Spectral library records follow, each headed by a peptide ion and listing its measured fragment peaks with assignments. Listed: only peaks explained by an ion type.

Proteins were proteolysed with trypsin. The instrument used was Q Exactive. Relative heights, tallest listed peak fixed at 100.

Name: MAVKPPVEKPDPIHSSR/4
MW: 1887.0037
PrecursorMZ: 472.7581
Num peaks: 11
158.092 16 y1-NH3
175.090 15 a2
175.119 86 y1
203.084 14 b2
348.692 13 y6++
349.183 23 y3
486.242 49 y4
681.359 7 y12++
696.378 100 y6
908.459 34 y8
1458.765 79 y13
Match confidence: 99%

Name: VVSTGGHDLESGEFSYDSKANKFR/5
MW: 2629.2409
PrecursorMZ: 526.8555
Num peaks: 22
171.149 65 a2
175.119 50 y1
199.144 21 b2
217.135 5 y3-NH3++
274.102 5 internal ESG
322.187 14 y2
367.135 13 internal GGHD
382.230 4 y6++
474.757 3 y8-NH3++
564.335 24 y4
599.305 4 y10-H2O++
618.335 6 y5-NH3
620.322 3 b7-H2O
635.363 100 y5
673.339 12 y11-NH3++
763.453 21 y6
850.493 90 y7
965.512 75 y8
1128.571 47 y9
1139.547 5 b12
1362.673 36 y11
1415.644 5 b14
Match confidence: 99%

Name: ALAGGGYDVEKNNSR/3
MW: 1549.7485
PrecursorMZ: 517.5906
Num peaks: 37
157.134 82 a2
158.092 3 y1-NH3
172.072 3 internal GGG
175.119 16 y1
185.128 33 b2
186.088 1 internal AGG
193.097 8 internal GY-CO
221.092 4 internal GY
240.134 6 internal EK-H2O
243.109 6 internal AGGG
258.145 3 internal EK
262.152 5 y2
278.113 3 internal GGY
279.098 9 internal YD
309.669 1 y5++
335.134 2 internal GGGY
336.118 8 internal GYD
359.167 3 y3-NH3
376.197 8 y3
393.140 12 internal GGYD
423.724 2 y7++
473.209 7 y4-NH3
490.237 34 y4
601.306 4 y5-NH3
618.332 61 y5
675.313 1 y13-NH3++
729.360 13 y6-H2O
747.375 100 y6
829.421 5 y7-NH3
846.443 61 y7
943.463 5 y8-H2O
961.469 92 y8
1124.531 11 y9
1181.560 8 y10
1238.585 19 y11
1295.594 31 y12
1366.637 23 y13
Match confidence: 99%

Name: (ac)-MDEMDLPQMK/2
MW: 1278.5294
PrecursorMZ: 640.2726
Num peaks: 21
174.058 26 b1
183.149 5 internal LP-CO
211.143 3 internal LP
217.081 21 internal DE-CO
226.118 60 internal PQ
245.076 65 internal DE
247.075 5 internal MD
260.143 2 y2-H2O
278.153 20 y2
289.085 26 b2
357.159 14 internal PQM
358.106 4 internal DEM-H2O
376.119 2 internal DEM
388.201 6 y3-H2O
389.184 13 y3-NH3
418.127 11 b3
485.251 3 y4-H2O
503.264 100 y4
616.349 21 y5
731.374 13 y6
862.407 13 y7
Match confidence: 99%